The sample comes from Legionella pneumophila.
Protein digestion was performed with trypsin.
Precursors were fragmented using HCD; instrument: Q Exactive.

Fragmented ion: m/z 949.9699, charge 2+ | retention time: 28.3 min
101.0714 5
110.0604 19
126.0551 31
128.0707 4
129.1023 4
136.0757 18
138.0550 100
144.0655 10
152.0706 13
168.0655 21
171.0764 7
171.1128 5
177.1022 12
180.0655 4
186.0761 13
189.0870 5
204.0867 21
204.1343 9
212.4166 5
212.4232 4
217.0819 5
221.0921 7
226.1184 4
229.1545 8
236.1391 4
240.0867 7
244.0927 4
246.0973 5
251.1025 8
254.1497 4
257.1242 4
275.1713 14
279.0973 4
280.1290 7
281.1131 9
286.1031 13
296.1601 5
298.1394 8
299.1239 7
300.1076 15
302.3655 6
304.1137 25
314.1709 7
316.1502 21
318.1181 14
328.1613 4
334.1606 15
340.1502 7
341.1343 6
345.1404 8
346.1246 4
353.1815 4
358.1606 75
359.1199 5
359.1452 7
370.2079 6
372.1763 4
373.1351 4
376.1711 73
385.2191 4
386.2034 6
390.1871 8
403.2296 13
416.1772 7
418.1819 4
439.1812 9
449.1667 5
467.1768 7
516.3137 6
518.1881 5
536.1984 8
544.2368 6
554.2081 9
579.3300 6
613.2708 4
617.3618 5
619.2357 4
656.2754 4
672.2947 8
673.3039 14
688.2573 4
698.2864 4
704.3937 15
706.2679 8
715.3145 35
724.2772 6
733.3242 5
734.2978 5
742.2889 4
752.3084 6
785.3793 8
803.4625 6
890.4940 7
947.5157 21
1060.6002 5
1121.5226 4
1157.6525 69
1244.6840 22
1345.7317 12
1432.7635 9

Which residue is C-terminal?
K, lysine.

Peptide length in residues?
The peptide has 19 residues.

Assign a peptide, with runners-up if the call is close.
  STDYSTSPLGSVSTIQAGK (confidence 99%)

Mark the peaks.
101.0714 -> imm(Q) | 129.1023 -> y1-18 | 136.0757 -> imm(Y) | 171.0764 -> b2-18 | 189.0870 -> b2 | 204.1343 -> y2 | 257.1242 -> int. QAG | 275.1713 -> y3 | 286.1031 -> b3-18 | 304.1137 -> b3 | 370.2079 -> int. IQAG | 385.2191 -> y4-18 | 386.2034 -> y4-17 | 403.2296 -> y4 | 439.1812 -> a4 | 449.1667 -> b4-18 | 467.1768 -> b4 | 516.3137 -> y5 | 536.1984 -> b5-18 | 554.2081 -> b5 | 579.3300 -> y12^2 | 617.3618 -> y6 | 704.3937 -> y7 | 724.2772 -> b7-18 | 742.2889 -> b7 | 803.4625 -> y8 | 890.4940 -> y9 | 947.5157 -> y10 | 1060.6002 -> y11 | 1157.6525 -> y12 | 1244.6840 -> y13 | 1345.7317 -> y14 | 1432.7635 -> y15

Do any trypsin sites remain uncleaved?
Zero.

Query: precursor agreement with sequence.
Compared with the calculated m/z (949.9707), the error amounts to -0.9 ppm.

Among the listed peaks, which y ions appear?
y2, y3, y4, y5, y6, y7, y8, y9, y10, y11, y12, y13, y14 and y15.